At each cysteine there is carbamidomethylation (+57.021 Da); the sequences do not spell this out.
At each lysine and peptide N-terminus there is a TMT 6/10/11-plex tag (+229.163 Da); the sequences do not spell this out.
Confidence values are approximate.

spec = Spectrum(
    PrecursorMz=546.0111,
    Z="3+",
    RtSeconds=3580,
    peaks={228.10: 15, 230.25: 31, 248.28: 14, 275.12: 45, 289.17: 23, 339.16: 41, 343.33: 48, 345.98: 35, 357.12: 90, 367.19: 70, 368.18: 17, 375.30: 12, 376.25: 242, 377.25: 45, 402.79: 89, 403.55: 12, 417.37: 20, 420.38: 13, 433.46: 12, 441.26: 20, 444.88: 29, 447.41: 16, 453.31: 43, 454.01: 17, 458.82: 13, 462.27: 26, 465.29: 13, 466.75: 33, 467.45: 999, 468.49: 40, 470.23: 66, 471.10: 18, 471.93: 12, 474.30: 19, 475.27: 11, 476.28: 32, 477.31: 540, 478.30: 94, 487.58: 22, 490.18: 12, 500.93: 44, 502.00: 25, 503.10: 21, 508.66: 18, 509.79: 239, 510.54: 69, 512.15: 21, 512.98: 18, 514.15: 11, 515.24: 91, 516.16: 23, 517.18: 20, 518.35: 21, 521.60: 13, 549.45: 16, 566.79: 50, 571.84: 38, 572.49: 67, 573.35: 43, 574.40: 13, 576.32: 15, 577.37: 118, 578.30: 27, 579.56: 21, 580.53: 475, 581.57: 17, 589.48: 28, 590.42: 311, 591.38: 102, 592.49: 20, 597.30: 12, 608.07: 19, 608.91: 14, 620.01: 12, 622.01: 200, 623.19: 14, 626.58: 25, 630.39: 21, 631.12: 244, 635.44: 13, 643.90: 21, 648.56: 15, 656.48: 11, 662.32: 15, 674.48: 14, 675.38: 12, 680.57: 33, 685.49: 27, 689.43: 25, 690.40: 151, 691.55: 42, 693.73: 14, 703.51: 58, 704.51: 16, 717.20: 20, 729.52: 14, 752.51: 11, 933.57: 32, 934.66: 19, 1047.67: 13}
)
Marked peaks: 289.17 is b3++, 339.16 is a1, 367.19 is b1, 368.18 is b1 13C, 376.25 is y1, 377.25 is y1 13C, 402.79 is b5++, 467.45 is b6++, 477.31 is y2, 478.30 is y2 13C, 515.24 is b7-NH3++ or b7-H2O++, 577.37 is b3, 578.30 is b3 13C, 580.53 is b8++, 590.42 is y3, 591.38 is y3 13C, 622.01 is b9-H2O++, 631.12 is b9++, 685.49 is y4-H2O, 690.40 is b4, 691.55 is b4 13C, 703.51 is y4, 704.51 is y4 13C, 933.57 is b6, 934.66 is b6 13C
First choice: HPIINELLTK
Confidence: near certain
Formula: C70[13C]8H132N16[15N]2O19
Calculated mass: 1635.0125 Da
Mass error: -0.6 ppm
Cleavages seen: 8 of 9
Taxon: Pelagomonas calceolata
Precursor neutral mass: 1635.011 Da
Residues whose order the peaks leave open: P2-I3

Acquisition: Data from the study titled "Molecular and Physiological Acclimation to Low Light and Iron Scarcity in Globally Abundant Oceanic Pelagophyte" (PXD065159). Organism of origin: Pelagomonas calceolata. Experimental condition: strain: CCMP1756; material: cells; medium: Aquil synthetic seawater; mixed conditions: iron replete, deplete and resupply at high and low light, day and night, plus pooled reference; fraction: 10. Enzyme: trypsin. These are CID spectra acquired on LTQ Orbitrap Velos. The fragment scans are low resolution (about ±0.5 m/z).